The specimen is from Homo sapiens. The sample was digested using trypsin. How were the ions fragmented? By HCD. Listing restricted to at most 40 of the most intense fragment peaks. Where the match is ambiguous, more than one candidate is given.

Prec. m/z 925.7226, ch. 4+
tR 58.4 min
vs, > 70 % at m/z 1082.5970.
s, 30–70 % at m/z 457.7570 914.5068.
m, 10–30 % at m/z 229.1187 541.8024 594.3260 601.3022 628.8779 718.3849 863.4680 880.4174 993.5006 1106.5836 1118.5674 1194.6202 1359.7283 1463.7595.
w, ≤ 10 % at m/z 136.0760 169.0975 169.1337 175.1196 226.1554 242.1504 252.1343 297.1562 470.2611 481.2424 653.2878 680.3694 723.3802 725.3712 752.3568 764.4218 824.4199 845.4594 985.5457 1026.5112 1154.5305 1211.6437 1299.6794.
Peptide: VEIQMPKPAEAPTAPSPAQTLENSEPAPVSQLQSR isolated at M+1, probability 90%
Matched intensity: 71%
Protein match: Septin-9 (SEPTIN9, Q9UHD8)
Neutral mass: 3698.861 Da (M+1 peak)
Residues the ladder does not order: V1-E2, I3-Q4, P6-A11, P12-A14, P15-S16, P17-S24, P28-V29, S30-S34
Explained peaks: {"int PA": 169.0975, "y1": 175.1196, "int PK": 226.1554, "b2": 229.1187, "int IQ": 242.1504, "int PAQ": 297.1562, "y8^2": 457.7570, "b4": 470.2611, "int PSPAQ": 481.2424, "y10^2": 541.8024, "int PKPAEA": 594.3260, "b5": 601.3022, "y6": 718.3849, "b14-H2O^2": 723.3802, "b16^2": 824.4199, "y8": 914.5068, "y9": 985.5457, "y10": 1082.5970, "y21^2": 1118.5674, "b11": 1194.6202, "y11": 1211.6437, "b14": 1463.7595}